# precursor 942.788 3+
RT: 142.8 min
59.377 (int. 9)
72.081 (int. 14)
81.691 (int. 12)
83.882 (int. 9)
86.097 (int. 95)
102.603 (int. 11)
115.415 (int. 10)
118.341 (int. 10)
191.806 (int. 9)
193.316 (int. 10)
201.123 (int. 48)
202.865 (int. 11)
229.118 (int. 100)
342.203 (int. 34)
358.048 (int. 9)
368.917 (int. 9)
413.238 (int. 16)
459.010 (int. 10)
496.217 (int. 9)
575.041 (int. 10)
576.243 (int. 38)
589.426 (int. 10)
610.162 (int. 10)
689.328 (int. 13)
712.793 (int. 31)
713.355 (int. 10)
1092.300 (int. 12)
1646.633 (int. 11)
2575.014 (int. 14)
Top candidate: DLIADSVETAAGGHWLDGMVVLPGC[+57.0215]DK, probability 60%
Neutral mass: 2825.342 Da
Fragment matches: {"72.081": "imm(V)", "86.097": "imm(L/I)", "201.123": "a2", "229.118": "b2", "342.203": "b3", "413.238": "b4", "576.243": "y5", "689.328": "y6"}

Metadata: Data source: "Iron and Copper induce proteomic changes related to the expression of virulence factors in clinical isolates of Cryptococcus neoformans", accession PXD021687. Sample: Cryptococcus neoformans VNI. Conditions of this sample: strain: clinical isolate 2807 (VNI); material: cytoplasmic protein extract of yeast cells; medium: minimal medium. The proteins were cleaved with trypsin. Acquired on Q Exactive HF.